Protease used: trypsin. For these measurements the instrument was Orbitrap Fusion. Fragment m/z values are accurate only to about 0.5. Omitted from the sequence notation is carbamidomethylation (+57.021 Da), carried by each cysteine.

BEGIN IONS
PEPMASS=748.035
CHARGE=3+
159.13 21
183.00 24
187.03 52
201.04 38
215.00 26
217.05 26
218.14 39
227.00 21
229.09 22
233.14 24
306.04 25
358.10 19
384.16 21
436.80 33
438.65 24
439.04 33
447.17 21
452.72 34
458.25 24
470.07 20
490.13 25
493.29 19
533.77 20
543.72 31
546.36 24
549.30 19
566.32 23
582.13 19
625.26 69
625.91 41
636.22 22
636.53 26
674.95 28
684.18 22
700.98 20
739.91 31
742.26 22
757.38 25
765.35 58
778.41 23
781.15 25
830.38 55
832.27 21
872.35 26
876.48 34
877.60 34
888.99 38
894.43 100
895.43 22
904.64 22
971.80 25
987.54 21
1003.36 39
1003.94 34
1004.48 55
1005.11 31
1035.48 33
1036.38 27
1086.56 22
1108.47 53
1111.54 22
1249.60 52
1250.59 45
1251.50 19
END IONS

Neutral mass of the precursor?
The expression (m/z − 1.00728) × 3 evaluates to 2241.083 Da.

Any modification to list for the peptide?
Yes, modified as follows: oxidation on M15.

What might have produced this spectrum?
YPLVHFFMVDVEESM(ox)ALAK (almost certain, 99%)

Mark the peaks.
- 218.14: y2
- 549.30: y5
- 636.22: y6
- 765.35: y7
- 894.43: y8
- 1108.47: y10
- 757.38: b6
- 452.72: b7²⁺
- 1035.48: b8
- 1249.60: b10
- 625.26: b10²⁺
- 674.95: b11²⁺
- 384.16: y4-H2O
- 1003.94: b17-H2O²⁺
- 233.14: a2
- 742.26: precursor-H2O³⁺
- 895.43: y8 13C
- 1036.38: b8 13C
- 1250.59: b10 13C